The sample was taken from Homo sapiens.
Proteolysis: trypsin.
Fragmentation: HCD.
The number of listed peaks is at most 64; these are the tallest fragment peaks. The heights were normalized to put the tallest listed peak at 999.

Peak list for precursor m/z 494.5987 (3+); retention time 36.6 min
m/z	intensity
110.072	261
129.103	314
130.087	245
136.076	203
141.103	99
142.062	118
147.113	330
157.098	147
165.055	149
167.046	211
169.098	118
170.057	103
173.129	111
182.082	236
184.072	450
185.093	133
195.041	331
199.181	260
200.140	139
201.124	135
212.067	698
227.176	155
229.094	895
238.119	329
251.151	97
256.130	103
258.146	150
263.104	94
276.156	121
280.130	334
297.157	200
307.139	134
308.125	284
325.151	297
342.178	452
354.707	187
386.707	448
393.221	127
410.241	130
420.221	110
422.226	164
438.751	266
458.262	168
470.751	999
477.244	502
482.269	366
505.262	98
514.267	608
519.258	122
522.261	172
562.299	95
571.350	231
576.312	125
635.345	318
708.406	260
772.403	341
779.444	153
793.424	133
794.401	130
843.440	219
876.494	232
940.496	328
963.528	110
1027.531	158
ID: NNLLSPAHIM[Oxidation]VEK (prob. 99%)
PTMs: oxidation on M10 | Cleavages seen: 10 of 12 | Organism: Homo sapiens | Precursor neutral mass: 1480.774 Da | Order not shown by the fragments: M10-V11
Peak assignments:
- 110.07: H immonium
- 129.10: y1-H2O
- 130.09: y1-NH3
- 141.10: int. PA-CO
- 147.11: y1
- 157.10: int. SP-CO
- 169.10: int. PA
- 173.13: int. LS-CO
- 185.09: int. SP
- 199.18: int. LL-CO
- 201.12: int. LS
- 212.07: b2-NH3
- 227.18: int. LL
- 229.09: b2
- 238.12: int. SPA-H2O
- 251.15: int. HI
- 256.13: int. SPA
- 258.15: y2-H2O
- 276.16: y2
- 325.15: b3-NH3
- 342.18: b3
- 354.71: y6-CH4SO 2+
- 386.71: y6 2+
- 422.23: y7 2+
- 438.75: y8-CH4SO 2+
- 458.26: y4-CH4SO
- 470.75: y8 2+
- 482.27: y9-CH4SO 2+
- 505.26: y9-H2O 2+
- 514.27: y9 2+
- 522.26: y4
- 562.30: y10-NH3 2+
- 571.35: y5-CH4SO
- 635.35: y5
- 708.41: y6-CH4SO
- 772.40: y6
- 779.44: y7-CH4SO
- 843.44: y7
- 876.49: y8-CH4SO
- 940.50: y8
- 963.53: y9-CH4SO
- 1027.53: y9